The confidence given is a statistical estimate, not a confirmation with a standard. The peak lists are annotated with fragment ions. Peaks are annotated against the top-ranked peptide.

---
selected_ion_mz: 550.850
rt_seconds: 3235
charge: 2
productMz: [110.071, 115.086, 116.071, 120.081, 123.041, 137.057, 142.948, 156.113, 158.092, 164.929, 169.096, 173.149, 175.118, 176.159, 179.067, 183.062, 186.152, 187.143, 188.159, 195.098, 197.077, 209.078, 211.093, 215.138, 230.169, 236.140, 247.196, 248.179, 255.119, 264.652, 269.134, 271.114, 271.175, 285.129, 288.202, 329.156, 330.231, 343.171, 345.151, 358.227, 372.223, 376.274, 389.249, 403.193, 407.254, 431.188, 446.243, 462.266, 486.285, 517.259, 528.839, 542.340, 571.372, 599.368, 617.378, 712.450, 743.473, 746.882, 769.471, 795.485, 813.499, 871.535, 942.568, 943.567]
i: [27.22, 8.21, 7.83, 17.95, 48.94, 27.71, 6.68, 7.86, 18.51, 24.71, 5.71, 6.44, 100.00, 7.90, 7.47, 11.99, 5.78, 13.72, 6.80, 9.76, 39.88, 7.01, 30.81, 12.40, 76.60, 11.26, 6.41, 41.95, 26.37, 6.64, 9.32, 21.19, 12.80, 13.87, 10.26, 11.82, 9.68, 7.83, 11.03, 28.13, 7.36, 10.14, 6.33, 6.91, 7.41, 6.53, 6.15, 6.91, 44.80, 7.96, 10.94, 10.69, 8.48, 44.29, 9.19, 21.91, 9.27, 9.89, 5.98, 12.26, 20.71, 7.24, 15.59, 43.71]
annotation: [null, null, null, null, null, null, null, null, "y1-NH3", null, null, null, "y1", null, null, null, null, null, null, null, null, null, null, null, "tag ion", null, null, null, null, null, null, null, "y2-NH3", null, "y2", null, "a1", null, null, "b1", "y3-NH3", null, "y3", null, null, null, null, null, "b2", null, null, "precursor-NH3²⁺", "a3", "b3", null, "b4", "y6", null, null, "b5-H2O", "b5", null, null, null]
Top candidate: [TMT6plex]-QQLLTLR (high) or [TMT6plex]-QQLITIR (very low)
Modified residues: a TMT 6/10/11-plex tag on the N-terminus; Molecular formula: C46[13C]4H90N13[15N]O13; Theoretical neutral mass: 1099.6916 Da; Explained intensity: 40%; Backbone bonds with an ion: 6 of 6; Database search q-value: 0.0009; Measured neutral mass: 1099.685 Da

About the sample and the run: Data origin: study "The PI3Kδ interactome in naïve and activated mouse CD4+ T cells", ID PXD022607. Organism of origin: Mus musculus. Conditions of this sample: material: CD4+ T cell blasts; extract: streptavidin affinity purification; mixed: p110δ-AviTag vs control pull-down, unstimulated vs TCR-stimulated. Proteins were subjected to digestion with trypsin. Mass spectrometer: Q Exactive Plus. Fragmentation method: HCD.